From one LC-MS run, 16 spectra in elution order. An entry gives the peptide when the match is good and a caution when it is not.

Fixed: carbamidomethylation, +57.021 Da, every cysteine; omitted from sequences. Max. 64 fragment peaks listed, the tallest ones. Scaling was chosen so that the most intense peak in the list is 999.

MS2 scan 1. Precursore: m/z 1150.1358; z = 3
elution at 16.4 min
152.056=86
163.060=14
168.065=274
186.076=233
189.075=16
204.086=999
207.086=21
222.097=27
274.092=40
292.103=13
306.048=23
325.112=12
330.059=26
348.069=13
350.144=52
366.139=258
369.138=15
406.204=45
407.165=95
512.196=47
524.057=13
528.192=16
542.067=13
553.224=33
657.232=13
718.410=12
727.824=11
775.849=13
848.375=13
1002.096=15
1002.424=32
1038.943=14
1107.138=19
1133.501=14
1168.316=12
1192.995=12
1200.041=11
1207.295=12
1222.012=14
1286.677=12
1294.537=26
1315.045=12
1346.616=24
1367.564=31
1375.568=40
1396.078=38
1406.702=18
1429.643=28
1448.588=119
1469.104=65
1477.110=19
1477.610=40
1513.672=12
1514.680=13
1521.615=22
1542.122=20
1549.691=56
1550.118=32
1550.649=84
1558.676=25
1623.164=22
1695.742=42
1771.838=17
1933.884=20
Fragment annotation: no assignments
Peptide: unidentified

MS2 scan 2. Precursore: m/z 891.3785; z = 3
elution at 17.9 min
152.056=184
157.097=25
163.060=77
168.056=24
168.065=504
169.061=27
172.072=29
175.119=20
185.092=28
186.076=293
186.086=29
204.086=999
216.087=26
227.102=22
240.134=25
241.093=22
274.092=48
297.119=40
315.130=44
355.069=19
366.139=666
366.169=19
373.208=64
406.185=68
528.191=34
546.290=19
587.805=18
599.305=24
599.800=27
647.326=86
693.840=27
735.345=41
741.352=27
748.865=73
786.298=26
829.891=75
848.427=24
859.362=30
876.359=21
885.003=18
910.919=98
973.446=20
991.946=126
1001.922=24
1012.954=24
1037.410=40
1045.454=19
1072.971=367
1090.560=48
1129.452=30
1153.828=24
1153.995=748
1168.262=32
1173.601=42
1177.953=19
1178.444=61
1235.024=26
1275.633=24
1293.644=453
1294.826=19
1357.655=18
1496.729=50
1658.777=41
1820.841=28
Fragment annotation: {"y1": 175.119, "y3": 406.185, "y6": 735.345, "y7": 848.427, "HexNAc-2H2O": 168.065, "HexNAc-H2O": 186.076, "HexNAc": 204.086, "HexHexNAc": 366.139, "Hex2HexNAc": 528.191, "Y1^2": 647.326, "Y2^2": 748.865, "Y3^2": 829.891, "Y4^2": 910.919, "Y5^2": 991.946, "Y0": 1090.560, "Y1": 1293.644, "Y2": 1496.729, "Y3": 1658.777, "Y4": 1820.841}
Peptide: KNITLDCAR plus an N-glycan near 1582 Da; its composition is open (confidence 0.90)

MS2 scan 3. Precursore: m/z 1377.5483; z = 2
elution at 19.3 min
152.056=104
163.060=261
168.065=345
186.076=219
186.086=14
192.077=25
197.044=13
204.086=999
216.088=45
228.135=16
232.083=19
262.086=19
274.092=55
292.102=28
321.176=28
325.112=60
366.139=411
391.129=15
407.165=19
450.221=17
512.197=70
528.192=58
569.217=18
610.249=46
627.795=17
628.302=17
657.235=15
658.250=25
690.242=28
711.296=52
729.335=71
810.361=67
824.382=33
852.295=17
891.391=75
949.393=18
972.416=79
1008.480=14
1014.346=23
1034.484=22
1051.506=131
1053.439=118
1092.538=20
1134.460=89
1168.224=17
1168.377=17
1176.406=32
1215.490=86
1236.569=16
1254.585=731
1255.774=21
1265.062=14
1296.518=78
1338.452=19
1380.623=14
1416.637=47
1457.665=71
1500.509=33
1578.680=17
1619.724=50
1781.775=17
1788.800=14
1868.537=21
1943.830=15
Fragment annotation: {"y3": 321.176, "y4": 450.221, "y5": 610.249, "y6": 711.296, "y7": 824.382, "b2": 228.135, "HexNAc-2H2O": 168.065, "HexNAc-H2O": 186.076, "HexNAc": 204.086, "HexHexNAc": 366.139, "Hex2HexNAc": 528.192, "Y1^2": 627.795, "Y2^2": 729.335, "Y3^2": 810.361, "Y4^2": 891.391, "Y5^2": 972.416, "Y0": 1051.506, "Y1": 1254.585, "Y2": 1457.665, "Y3": 1619.724, "Y4": 1781.775, "Y5": 1943.830, "int(TC)": 262.086, "int(TCE)": 391.129, "Y1^2 M+1": 628.302}
Peptide: LNITCESSK with an N-glycan of about 1703 Da, composition not settled (confidence 0.90)

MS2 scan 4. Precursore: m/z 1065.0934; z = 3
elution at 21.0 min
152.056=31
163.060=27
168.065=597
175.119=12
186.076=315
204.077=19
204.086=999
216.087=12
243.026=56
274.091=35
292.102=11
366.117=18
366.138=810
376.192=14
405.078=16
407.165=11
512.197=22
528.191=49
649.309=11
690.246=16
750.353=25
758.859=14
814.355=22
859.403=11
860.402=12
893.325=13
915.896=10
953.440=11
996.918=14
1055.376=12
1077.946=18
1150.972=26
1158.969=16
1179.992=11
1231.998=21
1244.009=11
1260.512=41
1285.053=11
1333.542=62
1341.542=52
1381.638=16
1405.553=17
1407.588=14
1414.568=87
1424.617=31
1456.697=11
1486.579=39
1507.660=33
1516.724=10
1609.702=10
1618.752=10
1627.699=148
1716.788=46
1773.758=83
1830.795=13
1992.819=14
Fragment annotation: {"y1": 175.119, "y3": 376.192, "y5": 649.309, "y6": 750.353, "HexNAc-2H2O": 168.065, "HexNAc-H2O": 186.076, "HexNAc": 204.086, "HexHexNAc": 366.138, "HexHexNAcFuc": 512.197, "Hex2HexNAc": 528.191, "Y1^2": 814.355, "Y2^2": 915.896, "Y3^2": 996.918, "Y4^2": 1077.946, "Y5^2": 1158.969, "Y0": 1424.617, "Y1": 1627.699, "Y1+Fuc": 1773.758, "Y2": 1830.795, "Y3": 1992.819}
Peptide: MDGASNVTCINSR plus an N-glycan near 1769 Da; its composition is open (confidence 0.90)

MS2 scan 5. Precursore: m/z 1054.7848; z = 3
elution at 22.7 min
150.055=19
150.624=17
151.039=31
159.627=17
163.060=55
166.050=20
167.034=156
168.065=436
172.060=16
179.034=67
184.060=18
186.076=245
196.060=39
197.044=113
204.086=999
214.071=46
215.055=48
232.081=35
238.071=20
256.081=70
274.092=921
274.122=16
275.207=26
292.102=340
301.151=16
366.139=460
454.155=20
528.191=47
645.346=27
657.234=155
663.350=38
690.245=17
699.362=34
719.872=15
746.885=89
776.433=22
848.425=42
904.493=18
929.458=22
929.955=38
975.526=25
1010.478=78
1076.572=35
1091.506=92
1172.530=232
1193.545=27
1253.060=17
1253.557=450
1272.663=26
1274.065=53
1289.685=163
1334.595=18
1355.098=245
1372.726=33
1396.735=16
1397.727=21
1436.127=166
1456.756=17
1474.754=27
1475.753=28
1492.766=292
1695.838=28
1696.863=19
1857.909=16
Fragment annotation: {"y2": 275.207, "y5": 663.350, "y6": 776.433, "y7": 904.493, "y8": 975.526, "y9": 1076.572, "y5-H2O": 645.346, "HexNAc-2H2O": 168.065, "HexNAc-H2O": 186.076, "HexNAc": 204.086, "NeuAc-H2O": 274.092, "NeuAc": 292.102, "HexHexNAc": 366.139, "Hex2HexNAc": 528.191, "HexHexNAcNeuAc": 657.234, "Y1^2": 746.885, "Y2^2": 848.425, "Y3^2": 929.458, "Y4^2": 1010.478, "Y5^2": 1091.506, "Y0": 1289.685, "Y1": 1492.766, "Y2": 1695.838, "Y3": 1857.909, "int(IC)": 274.122, "int(TAQ)": 301.151, "Y3^2 M+1": 929.955}
Peptide: N(+1872.65)VTAQICIDKK (confidence 0.90)
Chemical formula: C125H212N20O71S
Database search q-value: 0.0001
Order not fixed by the main ion series: N1-V2, C7-D9

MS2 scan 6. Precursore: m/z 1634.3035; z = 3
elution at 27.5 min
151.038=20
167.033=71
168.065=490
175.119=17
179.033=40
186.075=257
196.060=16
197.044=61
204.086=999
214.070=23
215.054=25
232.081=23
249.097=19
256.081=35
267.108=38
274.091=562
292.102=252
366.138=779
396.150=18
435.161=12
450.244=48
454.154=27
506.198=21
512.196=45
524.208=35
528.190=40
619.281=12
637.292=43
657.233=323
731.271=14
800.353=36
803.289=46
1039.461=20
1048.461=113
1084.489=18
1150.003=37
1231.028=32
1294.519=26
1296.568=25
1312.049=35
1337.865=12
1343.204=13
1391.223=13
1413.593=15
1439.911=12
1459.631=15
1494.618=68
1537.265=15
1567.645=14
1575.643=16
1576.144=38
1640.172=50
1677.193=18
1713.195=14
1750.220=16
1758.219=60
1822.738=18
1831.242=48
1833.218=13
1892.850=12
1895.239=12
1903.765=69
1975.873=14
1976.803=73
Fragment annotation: {"y1": 175.119, "y3": 450.244, "b2": 267.108, "b3": 396.150, "b5": 524.208, "b6": 637.292, "b7": 800.353, "b2-H2O": 249.097, "b4-H2O": 435.161, "b5-H2O": 506.198, "b6-H2O": 619.281, "HexNAc-2H2O": 168.065, "HexNAc-H2O": 186.075, "HexNAc": 204.086, "NeuAc-H2O": 274.091, "NeuAc": 292.102, "HexHexNAc": 366.138, "HexHexNAcFuc": 512.196, "Hex2HexNAc": 528.190, "HexHexNAcNeuAc": 657.233, "Y1^2": 1048.461, "Y2^2": 1150.003, "Y3^2": 1231.028, "Y4^2": 1312.049, "Y0": 1892.850}
Peptide: EHEGAIYPDN(+3007.06)TTDFQR as its M+1 isotope (confidence 0.90)
Chemical formula: C196H303N31O113
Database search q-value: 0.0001
Order not fixed by the main ion series: E1-H2, G4-A5, P8-D13, F14-Q15

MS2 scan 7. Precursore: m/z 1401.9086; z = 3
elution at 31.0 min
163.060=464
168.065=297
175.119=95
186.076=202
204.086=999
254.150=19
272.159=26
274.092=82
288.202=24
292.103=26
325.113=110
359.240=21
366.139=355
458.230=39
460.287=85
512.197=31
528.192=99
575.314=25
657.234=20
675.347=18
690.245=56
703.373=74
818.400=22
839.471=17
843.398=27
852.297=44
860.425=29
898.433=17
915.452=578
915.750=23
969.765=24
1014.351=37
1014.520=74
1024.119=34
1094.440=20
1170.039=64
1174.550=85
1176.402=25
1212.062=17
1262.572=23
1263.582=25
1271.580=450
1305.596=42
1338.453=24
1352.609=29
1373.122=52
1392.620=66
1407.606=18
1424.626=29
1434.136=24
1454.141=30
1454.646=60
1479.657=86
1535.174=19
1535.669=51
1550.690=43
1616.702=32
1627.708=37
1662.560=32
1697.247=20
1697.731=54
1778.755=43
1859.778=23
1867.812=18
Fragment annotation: {"y1": 175.119, "y2": 288.202, "y3": 359.240, "y4": 460.287, "y5": 575.314, "y6": 703.373, "y7": 818.400, "y8": 915.452, "y8^2": 458.230, "y9": 1014.520, "y10": 1174.550, "y11": 1305.596, "y12": 1392.620, "y13": 1479.657, "y14": 1550.690, "b3": 272.159, "b6": 675.347, "b8": 860.425, "b13": 1424.626, "y8-NH3": 898.433, "b3-H2O": 254.150, "b8-NH3": 843.398, "b13-NH3": 1407.606, "HexNAc-2H2O": 168.065, "HexNAc-H2O": 186.076, "HexNAc": 204.086, "HexHexNAc": 366.139, "Hex2HexNAc": 528.192, "Y2^3": 915.750, "Y3^3": 969.765, "Y0^2": 1170.039, "Y1^2": 1271.580, "Y2^2": 1373.122, "Y3^2": 1454.141, "Y4^2": 1535.174, "Y3^2 M+1": 1454.646, "Y4^2 M+1": 1535.669}
Peptide: GLTFQQNASSMCVPDQDTAIR, glycosylated (about 1865 Da of glycan, composition uncertain) (confidence 0.90)

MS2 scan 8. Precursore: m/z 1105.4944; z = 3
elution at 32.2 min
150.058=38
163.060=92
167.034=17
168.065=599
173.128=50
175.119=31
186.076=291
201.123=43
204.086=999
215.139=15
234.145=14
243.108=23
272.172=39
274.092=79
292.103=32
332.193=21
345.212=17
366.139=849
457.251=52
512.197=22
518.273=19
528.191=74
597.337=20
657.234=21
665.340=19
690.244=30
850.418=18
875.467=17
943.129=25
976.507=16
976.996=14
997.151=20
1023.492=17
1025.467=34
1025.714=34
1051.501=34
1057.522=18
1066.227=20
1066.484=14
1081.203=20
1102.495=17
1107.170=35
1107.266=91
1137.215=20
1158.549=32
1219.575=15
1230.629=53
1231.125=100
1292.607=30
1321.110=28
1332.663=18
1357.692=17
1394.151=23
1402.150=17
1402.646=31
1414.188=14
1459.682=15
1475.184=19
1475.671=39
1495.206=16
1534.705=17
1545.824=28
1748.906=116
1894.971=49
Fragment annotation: no assignments
Peptide: unidentified

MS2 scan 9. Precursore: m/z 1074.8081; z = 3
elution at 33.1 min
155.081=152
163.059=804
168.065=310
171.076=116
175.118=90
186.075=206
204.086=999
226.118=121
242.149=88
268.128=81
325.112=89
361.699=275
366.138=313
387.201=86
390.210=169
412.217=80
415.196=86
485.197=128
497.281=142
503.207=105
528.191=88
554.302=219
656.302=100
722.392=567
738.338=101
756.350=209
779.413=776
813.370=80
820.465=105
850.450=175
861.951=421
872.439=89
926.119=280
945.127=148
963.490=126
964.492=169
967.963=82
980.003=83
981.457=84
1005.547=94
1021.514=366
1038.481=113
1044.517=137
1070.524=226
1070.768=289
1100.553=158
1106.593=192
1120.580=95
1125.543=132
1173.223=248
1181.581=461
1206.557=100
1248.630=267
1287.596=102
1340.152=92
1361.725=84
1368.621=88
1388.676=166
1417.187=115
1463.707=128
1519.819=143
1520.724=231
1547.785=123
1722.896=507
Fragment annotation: {"y1": 175.118, "y7": 820.465, "y9": 1005.547, "y10": 1106.593, "b5-H2O": 497.281, "b6-H2O": 554.302, "HexNAc-2H2O": 168.065, "HexNAc-H2O": 186.075, "HexNAc": 204.086, "HexHexNAc": 366.138, "Hex2HexNAc": 528.191, "Y1^2": 861.951, "Y2^2": 963.490, "Y3^2": 1044.517, "Y4^2": 1125.543, "Y5^2": 1206.557, "Y0": 1519.819, "Y1": 1722.896}
Peptide: SIN(+1702.58)VTGQGFSLIQR (confidence 0.90)
Chemical formula: C130H216N22O71
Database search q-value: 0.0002
Order not fixed by the main ion series: S1-V4, G6-Q7, G8-Q13

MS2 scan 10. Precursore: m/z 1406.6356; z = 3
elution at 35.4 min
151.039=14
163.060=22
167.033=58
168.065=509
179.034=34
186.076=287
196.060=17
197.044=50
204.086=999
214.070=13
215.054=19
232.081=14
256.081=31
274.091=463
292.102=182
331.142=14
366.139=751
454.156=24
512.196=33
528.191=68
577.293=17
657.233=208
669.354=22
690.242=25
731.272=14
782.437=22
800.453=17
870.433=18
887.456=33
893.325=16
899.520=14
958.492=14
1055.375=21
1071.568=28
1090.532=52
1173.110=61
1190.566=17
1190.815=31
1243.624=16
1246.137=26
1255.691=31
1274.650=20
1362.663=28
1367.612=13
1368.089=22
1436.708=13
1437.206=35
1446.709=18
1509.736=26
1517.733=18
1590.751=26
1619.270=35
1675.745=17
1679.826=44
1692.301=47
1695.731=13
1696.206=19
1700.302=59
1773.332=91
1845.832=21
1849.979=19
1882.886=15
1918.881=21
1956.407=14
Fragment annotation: {"y6": 577.293, "y9": 887.456, "y10": 958.492, "y13": 1243.624, "b8": 800.453, "b9": 899.520, "b11": 1071.568, "b13": 1255.691, "y9-NH3": 870.433, "b7-H2O": 669.354, "b8-H2O": 782.437, "HexNAc-2H2O": 168.065, "HexNAc-H2O": 186.076, "HexNAc": 204.086, "NeuAc-H2O": 274.091, "NeuAc": 292.102, "HexHexNAc": 366.139, "Hex2HexNAc": 528.191, "HexHexNAcNeuAc": 657.233, "Y1^2": 1173.110, "Y2^2": 1274.650, "Y4^2": 1436.708, "Y5^2": 1517.733, "Y4^2 M+1": 1437.206}
Peptide: SLTQGSLIVGDLAPVNGTSQGK, glycosylated (about 2076 Da of glycan, composition uncertain) (confidence 0.90)

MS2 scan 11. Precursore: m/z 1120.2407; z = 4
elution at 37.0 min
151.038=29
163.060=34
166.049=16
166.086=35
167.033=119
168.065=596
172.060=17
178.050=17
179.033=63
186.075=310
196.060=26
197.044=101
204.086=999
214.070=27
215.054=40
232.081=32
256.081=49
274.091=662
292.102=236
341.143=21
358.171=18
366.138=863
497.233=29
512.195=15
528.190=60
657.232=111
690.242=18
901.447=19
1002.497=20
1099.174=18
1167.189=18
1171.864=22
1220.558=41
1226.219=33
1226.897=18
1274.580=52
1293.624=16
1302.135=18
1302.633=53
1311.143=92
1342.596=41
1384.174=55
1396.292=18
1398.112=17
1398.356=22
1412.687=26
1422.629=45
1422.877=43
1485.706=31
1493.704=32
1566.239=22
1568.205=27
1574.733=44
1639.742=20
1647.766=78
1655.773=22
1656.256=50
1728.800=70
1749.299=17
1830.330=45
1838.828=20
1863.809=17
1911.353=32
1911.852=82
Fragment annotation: no assignments
Peptide: no reliable match

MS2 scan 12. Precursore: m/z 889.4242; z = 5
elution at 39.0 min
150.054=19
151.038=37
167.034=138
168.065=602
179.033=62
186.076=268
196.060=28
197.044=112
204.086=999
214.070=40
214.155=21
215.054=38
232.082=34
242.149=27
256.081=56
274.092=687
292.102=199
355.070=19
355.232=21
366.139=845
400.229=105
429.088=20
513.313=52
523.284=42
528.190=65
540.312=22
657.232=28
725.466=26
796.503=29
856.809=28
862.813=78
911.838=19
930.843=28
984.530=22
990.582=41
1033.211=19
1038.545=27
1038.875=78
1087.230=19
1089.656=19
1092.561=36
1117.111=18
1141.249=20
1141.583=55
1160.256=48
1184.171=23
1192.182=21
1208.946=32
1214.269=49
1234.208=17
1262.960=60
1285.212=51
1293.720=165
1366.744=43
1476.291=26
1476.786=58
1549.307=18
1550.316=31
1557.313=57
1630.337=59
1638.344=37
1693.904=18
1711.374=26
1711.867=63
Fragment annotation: {"y4": 400.229, "y5": 513.313, "y7": 725.466, "y8": 796.503, "y10": 990.582, "y11": 1089.656, "b2": 242.149, "b3": 355.232, "b5": 540.312, "b5-NH3": 523.284, "a2": 214.155, "HexNAc-2H2O": 168.065, "HexNAc-H2O": 186.076, "HexNAc": 204.086, "NeuAc-H2O": 274.092, "NeuAc": 292.102, "HexHexNAc": 366.139, "Hex2HexNAc": 528.190, "HexHexNAcNeuAc": 657.232, "Y1^3": 862.813, "Y3^3": 984.530, "Y4^3": 1038.545, "Y5^3": 1092.561, "Y0^2": 1192.182, "Y1^2": 1293.720, "Y1+Fuc^2": 1366.744, "Y3^2": 1476.291, "Y4^2": 1557.313, "Y5^2": 1638.344, "Y4^3 M+1": 1038.875, "Y3^2 M+1": 1476.786}
Peptide: QLINALQIN(+2059.73)NTAVGHALVLPAGR (confidence 0.90)
Chemical formula: C184H308N38O87
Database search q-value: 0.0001
Order not fixed by the main ion series: Q1-L2, N4-A5, L6-A12, G14-H15, L17-V18, P20-R23

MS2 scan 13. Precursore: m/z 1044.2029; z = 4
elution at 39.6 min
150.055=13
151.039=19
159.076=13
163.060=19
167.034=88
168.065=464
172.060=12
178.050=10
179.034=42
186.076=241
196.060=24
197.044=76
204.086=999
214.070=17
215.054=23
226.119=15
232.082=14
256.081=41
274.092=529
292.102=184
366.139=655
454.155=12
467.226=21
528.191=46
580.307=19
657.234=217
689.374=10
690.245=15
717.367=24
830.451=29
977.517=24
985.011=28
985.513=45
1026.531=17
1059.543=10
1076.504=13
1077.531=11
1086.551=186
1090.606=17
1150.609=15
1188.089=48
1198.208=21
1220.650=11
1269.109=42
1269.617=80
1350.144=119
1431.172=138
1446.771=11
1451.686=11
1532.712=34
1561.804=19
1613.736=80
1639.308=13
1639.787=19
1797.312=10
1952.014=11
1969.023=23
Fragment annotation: {"b4": 467.226, "b5": 580.307, "b6": 717.367, "b7": 830.451, "b8": 977.517, "b9": 1090.606, "b12": 1446.771, "b13": 1561.804, "a6": 689.374, "HexNAc-2H2O": 168.065, "HexNAc-H2O": 186.076, "HexNAc": 204.086, "NeuAc-H2O": 274.092, "NeuAc": 292.102, "HexHexNAc": 366.139, "Hex2HexNAc": 528.191, "HexHexNAcNeuAc": 657.234, "Y0^2": 985.011, "Y1^2": 1086.551, "Y2^2": 1188.089, "Y3^2": 1269.109, "Y4^2": 1350.144, "Y5^2": 1431.172, "Y0": 1969.023, "Y0^2 M+1": 985.513, "Y3^2 M+1": 1269.617}
Peptide: TIHDLHLFIENIDFN(+2204.77)K (confidence 0.90)
Chemical formula: C175H273N29O87
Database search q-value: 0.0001
Order not fixed by the main ion series: T1-D4, E10-I12, F14-K16

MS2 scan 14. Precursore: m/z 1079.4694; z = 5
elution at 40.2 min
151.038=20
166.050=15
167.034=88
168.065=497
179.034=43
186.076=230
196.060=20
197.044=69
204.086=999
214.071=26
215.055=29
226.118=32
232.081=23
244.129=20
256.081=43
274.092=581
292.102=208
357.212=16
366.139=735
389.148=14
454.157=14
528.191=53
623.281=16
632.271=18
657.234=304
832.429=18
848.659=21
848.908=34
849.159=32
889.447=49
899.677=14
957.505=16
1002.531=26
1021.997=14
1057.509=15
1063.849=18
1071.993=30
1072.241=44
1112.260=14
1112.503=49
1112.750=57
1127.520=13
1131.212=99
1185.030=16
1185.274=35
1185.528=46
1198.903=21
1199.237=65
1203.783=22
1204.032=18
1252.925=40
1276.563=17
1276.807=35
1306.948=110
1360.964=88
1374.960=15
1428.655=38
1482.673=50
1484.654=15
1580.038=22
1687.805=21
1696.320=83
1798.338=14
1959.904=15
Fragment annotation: {"y5": 623.281, "b2": 244.129, "b3": 357.212, "b5": 632.271, "b8": 957.505, "b17^2": 1021.997, "b18^2": 1057.509, "y18-H2O^2": 1071.993, "b2-H2O": 226.118, "HexNAc-2H2O": 168.065, "HexNAc-H2O": 186.076, "HexNAc": 204.086, "NeuAc-H2O": 274.092, "NeuAc": 292.102, "HexHexNAc": 366.139, "Hex2HexNAc": 528.191, "HexHexNAcNeuAc": 657.234, "Y1^4": 848.659, "Y1^3": 1131.212, "Y2^3": 1198.903, "Y3^3": 1252.925, "Y4^3": 1306.948, "Y5^3": 1360.964, "Y1^2": 1696.320, "Y4^2": 1959.904, "int(ICD)": 389.148, "Y1^4 M+1": 848.908, "Y1^4 M+2": 849.159, "Y2^3 M+1": 1199.237}
Peptide: DKICDLLVANNHFAHFFAPQN(+2204.77)LTNM(+15.99)NK (confidence 0.90)
Chemical formula: C225H350N46O102S2
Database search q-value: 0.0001
Order not fixed by the main ion series: D1-K2, C4-D5, L6-V8, A9-F17, P19-L22, T23-K27

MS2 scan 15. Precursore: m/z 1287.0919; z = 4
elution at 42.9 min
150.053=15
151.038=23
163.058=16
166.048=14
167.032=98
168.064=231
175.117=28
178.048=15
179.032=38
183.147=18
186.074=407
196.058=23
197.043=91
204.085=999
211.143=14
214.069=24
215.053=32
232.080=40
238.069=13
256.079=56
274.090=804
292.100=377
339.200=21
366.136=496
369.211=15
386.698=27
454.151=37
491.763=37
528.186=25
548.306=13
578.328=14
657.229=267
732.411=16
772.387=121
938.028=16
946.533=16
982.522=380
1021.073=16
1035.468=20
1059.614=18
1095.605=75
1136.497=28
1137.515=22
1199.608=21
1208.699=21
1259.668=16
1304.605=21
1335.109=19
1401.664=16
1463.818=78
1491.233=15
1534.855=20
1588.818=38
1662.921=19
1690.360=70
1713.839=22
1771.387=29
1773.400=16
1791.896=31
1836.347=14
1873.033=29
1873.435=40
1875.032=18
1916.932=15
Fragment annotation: {"y1": 175.117, "y7": 772.387, "y7^2": 386.698, "y9": 982.522, "y9^2": 491.763, "y10": 1095.605, "y10^2": 548.306, "y11": 1208.699, "y14": 1463.818, "y14^2": 732.411, "y15": 1534.855, "y16": 1662.921, "y18": 1873.033, "y20^2": 1021.073, "b9": 1035.468, "b10": 1136.497, "b12": 1304.605, "b13": 1401.664, "b16": 1713.839, "HexNAc-2H2O": 168.064, "HexNAc-H2O": 186.074, "HexNAc": 204.085, "NeuAc-H2O": 274.090, "NeuAc": 292.100, "HexHexNAc": 366.136, "Hex2HexNAc": 528.186, "HexHexNAcNeuAc": 657.229, "Y0^2": 1588.818, "Y1^2": 1690.360, "int(PI-CO)": 183.147, "int(PI)": 211.143, "int(PIQ)": 339.200, "int(PSAI)": 369.211, "int(PAPIQA)": 578.328}
Peptide: IEETTMTTQTPAPIQAPSAILPLPGQSVER with O-linked sugar of composition HexNAc3Hex3NeuAc3 (+1968.683 Da) (unlocalised) (confidence 0.90)

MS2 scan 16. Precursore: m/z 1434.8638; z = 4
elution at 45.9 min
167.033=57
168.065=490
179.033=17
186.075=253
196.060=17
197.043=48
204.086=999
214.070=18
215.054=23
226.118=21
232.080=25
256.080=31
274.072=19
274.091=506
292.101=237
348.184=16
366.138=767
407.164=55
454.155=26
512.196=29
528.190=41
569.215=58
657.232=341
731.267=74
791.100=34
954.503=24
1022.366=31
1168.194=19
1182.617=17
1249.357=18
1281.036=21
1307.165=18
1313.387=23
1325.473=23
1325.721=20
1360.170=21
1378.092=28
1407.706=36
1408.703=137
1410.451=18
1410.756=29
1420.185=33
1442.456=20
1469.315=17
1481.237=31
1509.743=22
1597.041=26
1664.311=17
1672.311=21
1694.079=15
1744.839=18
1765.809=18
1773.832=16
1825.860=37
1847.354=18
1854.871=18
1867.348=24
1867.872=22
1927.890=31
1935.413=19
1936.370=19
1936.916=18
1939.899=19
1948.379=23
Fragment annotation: no assignments
Peptide: not identified

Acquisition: The enzyme used for digestion was trypsin. Fragmentation mode: HCD.